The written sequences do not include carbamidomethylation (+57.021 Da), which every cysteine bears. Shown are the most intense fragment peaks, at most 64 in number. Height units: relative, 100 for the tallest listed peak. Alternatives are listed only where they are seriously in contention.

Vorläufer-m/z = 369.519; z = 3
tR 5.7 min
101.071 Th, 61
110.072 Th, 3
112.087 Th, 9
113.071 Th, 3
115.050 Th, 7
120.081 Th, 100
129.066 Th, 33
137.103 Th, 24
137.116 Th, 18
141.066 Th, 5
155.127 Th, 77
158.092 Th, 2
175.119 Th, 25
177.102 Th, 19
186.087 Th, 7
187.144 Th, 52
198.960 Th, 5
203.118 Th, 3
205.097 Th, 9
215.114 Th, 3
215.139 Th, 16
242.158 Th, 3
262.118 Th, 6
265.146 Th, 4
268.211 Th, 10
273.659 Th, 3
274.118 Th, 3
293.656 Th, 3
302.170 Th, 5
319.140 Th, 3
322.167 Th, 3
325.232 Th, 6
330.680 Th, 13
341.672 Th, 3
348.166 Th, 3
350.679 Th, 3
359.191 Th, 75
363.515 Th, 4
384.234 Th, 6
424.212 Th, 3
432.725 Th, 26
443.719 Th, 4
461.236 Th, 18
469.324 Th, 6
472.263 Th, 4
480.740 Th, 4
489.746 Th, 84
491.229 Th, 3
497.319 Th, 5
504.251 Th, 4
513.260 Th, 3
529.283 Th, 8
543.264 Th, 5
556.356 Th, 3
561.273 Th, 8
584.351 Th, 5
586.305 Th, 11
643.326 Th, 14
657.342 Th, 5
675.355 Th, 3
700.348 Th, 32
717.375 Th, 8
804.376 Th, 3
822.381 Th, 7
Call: GAGGFGGGGGTRR
Estimated confidence: high
Competing matches: none close
Modified residues: none
Bond coverage: 8 of 12
Protein: THO complex subunit 4 (ALYREF, Q86V81)
Taxon: Homo sapiens
Order taken from the database: G1-A2, G9-R12
Marked peaks: 101.071 a2, 112.087 imm. R-NH3, 115.050 int. GG, 120.081 imm. F, 129.066 b2, 158.092 a3, 175.119 y1, 177.102 int. GF-CO, 186.087 b3, 205.097 int. GF, 262.118 int. GGF, 265.146 y5-NH3 2+, 273.659 y5 2+, 293.656 y6-NH3 2+, 302.170 y6 2+, 319.140 int. GGFG, 322.167 y7-NH3 2+, 330.680 y7 2+, 350.679 y8-NH3 2+, 359.191 y8 2+, 363.515 precursor-H2O 3+, 424.212 y9-NH3 2+, 432.725 y9 2+, 461.236 y10 2+, 472.263 y4-NH3, 480.740 y11-H2O 2+, 489.746 y11 2+, 529.283 y5-NH3, 586.305 y6-NH3, 643.326 y7-NH3, 700.348 y8-NH3, 717.375 y8

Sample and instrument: Sample source (organism): Homo sapiens. Proteins were subjected to digestion with trypsin. Note that fragmentation was by HCD.